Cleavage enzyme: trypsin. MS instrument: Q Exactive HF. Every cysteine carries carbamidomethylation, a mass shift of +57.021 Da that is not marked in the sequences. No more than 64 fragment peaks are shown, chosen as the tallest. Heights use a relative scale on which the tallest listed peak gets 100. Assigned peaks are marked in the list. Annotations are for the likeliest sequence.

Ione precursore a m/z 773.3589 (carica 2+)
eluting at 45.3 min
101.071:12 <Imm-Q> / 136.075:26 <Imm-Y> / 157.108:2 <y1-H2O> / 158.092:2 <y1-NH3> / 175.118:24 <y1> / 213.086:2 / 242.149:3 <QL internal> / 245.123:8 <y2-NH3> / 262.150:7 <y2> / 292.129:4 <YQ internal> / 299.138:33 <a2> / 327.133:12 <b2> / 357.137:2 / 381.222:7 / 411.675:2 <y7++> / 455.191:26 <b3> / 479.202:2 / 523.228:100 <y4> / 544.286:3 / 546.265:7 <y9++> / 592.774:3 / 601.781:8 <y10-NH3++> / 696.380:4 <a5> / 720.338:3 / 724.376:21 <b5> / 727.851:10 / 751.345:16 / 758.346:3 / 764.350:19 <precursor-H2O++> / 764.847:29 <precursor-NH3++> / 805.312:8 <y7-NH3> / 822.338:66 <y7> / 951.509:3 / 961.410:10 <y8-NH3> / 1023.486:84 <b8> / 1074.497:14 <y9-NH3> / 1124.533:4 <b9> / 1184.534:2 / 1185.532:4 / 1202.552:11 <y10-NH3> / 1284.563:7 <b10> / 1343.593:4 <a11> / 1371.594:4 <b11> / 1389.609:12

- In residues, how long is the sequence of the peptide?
  12 amino acid residues.

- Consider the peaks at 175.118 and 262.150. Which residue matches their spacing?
  The spacing comes out at 87.032. That corresponds to serine (S), residue mass 87.032.

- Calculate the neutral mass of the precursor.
  By the relation M = (m/z − 1.00728) × 2, M is 1544.703 Da.

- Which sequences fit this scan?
  YYQLRPSDTCSR - 99%

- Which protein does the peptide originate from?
  Sushi domain-containing protein (M1TA67), residues 171 to 182.

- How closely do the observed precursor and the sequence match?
  Calculated m/z: 773.3594; error: -0.6 ppm.